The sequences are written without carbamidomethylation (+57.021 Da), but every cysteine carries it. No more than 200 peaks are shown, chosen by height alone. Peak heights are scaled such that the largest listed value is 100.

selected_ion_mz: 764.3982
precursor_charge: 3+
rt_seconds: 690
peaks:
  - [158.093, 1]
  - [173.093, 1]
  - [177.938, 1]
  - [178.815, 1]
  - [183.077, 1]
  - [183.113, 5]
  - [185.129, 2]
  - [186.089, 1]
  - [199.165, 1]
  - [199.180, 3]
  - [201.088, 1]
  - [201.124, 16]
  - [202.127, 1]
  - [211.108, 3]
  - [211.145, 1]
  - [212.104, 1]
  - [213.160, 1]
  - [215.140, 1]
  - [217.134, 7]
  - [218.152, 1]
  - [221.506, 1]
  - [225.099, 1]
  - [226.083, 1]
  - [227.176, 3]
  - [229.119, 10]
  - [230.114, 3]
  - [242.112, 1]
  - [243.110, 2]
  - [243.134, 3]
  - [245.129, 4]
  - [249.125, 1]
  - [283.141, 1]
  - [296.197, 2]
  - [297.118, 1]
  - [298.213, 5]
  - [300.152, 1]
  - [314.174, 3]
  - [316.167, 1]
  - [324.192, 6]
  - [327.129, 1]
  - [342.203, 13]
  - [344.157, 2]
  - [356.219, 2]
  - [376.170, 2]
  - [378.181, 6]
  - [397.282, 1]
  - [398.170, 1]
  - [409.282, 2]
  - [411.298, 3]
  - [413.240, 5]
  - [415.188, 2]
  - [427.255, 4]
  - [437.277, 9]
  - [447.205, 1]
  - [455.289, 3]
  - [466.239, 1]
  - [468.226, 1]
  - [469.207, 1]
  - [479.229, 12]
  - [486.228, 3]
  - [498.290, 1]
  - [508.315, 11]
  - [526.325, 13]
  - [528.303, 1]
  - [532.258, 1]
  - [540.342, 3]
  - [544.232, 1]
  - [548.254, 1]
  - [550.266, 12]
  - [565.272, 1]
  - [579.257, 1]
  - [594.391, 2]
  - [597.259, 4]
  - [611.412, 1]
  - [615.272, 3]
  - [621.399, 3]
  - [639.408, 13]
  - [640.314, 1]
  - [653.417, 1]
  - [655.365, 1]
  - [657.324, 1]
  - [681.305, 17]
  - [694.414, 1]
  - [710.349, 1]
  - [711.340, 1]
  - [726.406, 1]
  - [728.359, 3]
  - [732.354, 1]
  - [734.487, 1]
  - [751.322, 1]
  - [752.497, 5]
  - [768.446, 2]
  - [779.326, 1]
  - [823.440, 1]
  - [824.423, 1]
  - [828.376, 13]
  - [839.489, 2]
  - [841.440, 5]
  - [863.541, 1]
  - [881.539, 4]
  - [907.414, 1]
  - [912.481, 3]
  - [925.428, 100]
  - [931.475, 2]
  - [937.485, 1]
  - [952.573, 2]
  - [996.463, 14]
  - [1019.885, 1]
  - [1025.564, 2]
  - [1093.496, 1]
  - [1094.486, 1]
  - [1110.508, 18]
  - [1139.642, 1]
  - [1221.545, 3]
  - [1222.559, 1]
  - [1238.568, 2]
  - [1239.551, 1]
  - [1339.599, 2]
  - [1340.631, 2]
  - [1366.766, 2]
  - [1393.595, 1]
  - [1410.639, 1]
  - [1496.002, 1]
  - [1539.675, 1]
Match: EVILALLEATQNAPFMATCAK, probability 0.99
PTMs: only the fixed ones; Precursor error: +1.2 ppm; Cleavages seen: 18 of 20; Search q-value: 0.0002; Protein match: 3-deoxy-manno-octulosonate cytidylyltransferase (kdsB, A0ABD6HIX5); Protein positions: 102-122; Protein's organism: Helicobacter pylori; Precursor neutral mass: 2290.173 Da; Stretches of unproven order: E1-V2, A20-K21
Assignments:
925.428: y8
1110.508: y10
681.305: y6
201.124: a2
996.463: y9
639.408: b6
526.325: b5
342.203: b3
828.376: y7
550.266: y5
479.229: y4
508.315: b5-H2O
229.119: b2
437.277: b4-H2O
217.134: internal PF-CO
324.192: b3-H2O
378.181: y3
298.213: internal ILA
752.497: b7
427.255: internal ALLE
245.129: internal PF
881.539: b8
227.176: internal IL
455.289: b4
211.108: b2-H2O
621.399: b6-H2O
1221.545: y11-NH3
243.134: internal LE
314.174: internal LEA
230.114: internal TQ
199.180: internal IL-CO
411.298: internal ILAL
952.573: b9
1366.766: b13
185.129: internal LA
1238.568: y11
344.157: internal TQN
243.110: internal QN
376.170: internal PFM
356.219: internal LLE
907.414: y8-H2O
202.127: a2 M+1
611.412: a6
215.140: internal LE-CO
283.141: internal NAP
397.282: internal VILA
447.205: internal APFM
201.088: internal EA
316.167: internal APF
183.077: internal EA-H2O
734.487: b7-H2O
212.104: internal TQ-H2O
548.254: internal PFMAT
218.152: y2
532.258: y5-H2O
173.093: internal AT
158.093: internal NA-CO
213.160: internal VI
186.089: internal NA

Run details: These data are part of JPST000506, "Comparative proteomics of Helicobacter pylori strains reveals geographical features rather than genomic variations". Conditions of this sample: organism: Helicobacter pylori. Digestion: trypsin.